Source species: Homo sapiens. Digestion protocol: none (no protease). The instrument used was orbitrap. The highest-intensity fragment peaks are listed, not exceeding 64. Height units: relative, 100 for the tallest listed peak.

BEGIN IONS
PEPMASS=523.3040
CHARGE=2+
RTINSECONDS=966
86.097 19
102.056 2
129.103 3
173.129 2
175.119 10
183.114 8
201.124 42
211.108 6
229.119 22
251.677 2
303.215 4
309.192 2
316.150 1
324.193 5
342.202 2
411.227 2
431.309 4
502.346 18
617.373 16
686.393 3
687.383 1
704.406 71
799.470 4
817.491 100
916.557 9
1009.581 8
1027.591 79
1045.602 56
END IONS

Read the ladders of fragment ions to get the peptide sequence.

Converting the precursor at m/z 523.3040 (2+) to neutral mass gives 1044.593 Da.

Starting from water plus a proton (19.018), the y series reads from the C-terminus:
y1 175.119: +156.101 = R
y2 303.215: +128.096 = K
y3 431.309: +128.094 = K
y4 502.346: +71.037 = A
y5 617.373: +115.027 = D
y6 704.406: +87.033 = S
y7 817.491: +113.085 = L/I
y8 916.557: +99.066 = V
Mass difference, last y ion to MH+: 129.04 = E

The b ions, taken from the N-terminus, build up from a proton (1.007):
b2 229.119: +228.112 = a mass that would fit D + L/I, or E + V, or M + P
b3 342.202: +113.083 = L/I

Matched to EVLSDAKKR, 1044.593 Da calc. Note that the steps do not separate L from I.

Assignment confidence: near certain, 99%
Peaks accounted for: 817.491 = y7; 704.406 = y6; 1045.602 = prec; 201.124 = a2; 229.119 = b2; 86.097 = immonium L/I; 502.346 = y4; 617.373 = y5; 175.119 = y1; 916.557 = y8; 211.108 = b2-H2O; 324.193 = b3-H2O; 303.215 = y2; 431.309 = y3; 686.393 = y6-H2O; 342.202 = b3; 102.056 = a1; 309.192 = y5 2+; 251.677 = y4 2+; 411.227 = b4-H2O; 316.150 = internal LSD; 687.383 = y6-NH3